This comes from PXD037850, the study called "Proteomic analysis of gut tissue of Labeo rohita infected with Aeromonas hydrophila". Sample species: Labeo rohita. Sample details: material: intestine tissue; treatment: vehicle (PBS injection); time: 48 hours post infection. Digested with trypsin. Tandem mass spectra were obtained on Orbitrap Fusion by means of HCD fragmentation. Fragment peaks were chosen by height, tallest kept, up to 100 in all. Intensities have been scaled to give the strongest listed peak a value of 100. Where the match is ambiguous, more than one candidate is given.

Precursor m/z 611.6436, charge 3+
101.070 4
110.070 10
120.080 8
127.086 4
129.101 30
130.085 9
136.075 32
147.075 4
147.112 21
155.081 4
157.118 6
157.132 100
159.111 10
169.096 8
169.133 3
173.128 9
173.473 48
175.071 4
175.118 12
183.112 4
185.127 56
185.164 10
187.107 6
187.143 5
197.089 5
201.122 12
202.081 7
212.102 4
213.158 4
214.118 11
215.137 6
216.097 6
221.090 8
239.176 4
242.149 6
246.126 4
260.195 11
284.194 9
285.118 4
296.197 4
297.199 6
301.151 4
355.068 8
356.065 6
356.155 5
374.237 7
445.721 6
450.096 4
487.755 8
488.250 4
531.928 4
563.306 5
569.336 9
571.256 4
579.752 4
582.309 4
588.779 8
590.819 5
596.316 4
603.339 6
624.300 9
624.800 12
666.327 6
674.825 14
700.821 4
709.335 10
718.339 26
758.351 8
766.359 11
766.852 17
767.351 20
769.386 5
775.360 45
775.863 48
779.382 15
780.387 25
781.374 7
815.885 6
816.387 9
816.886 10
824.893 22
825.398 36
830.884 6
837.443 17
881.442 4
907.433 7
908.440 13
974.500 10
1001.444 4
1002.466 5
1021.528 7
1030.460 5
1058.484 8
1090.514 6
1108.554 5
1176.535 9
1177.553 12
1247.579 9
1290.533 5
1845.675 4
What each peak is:
  147.112 y1 +K
  260.195 y2 +L
  374.237 y3 +N
  603.339 y5 +TQ
  837.443 y7 +SF
  974.500 y8 +H
  487.755 y8 2+
  588.779 y10 2+ +SD
  624.300 y11 2+ +A
  674.825 y12 2+ +T
  718.339 y13 2+ +S
  775.360 y14 2+ +N
  824.893 y15 2+ +V
  881.442 y16 2+ +L
  185.127 b2 +AL
  284.194 b3 +V
  129.101 y1-H2O
  130.085 y1-NH3
  709.335 y13-H2O 2+
  766.359 y14-H2O 2+
  766.852 y14-NH3 2+
  815.885 y15-H2O 2+
  816.387 y15-NH3 2+
  157.132 a2
  185.164 int LV-CO
  202.081 int NS
  213.158 int LV
  214.118 int VN
  301.151 int VNS
  101.070 imm(Q)
  110.070 imm(H)
  120.080 imm(F)
  624.800 y11 2+ isotope
  767.351 y14-NH3 2+ isotope
  775.863 y14 2+ isotope
  816.886 y15-NH3 2+ isotope
  825.398 y15 2+ isotope
Likeliest peptide: ALVNSTASDHSFTQNLK
Confidence: 0.99
Other contenders: none found
Modified residues: none
Chemical formula: C78H125N23O28
Protein match: Interferon-induced 44-like protein (ROHU_022341, A0A498MU70)
Location: 82-98
Taxon: Labeo rohita
Precursor neutral mass: 1831.909 Da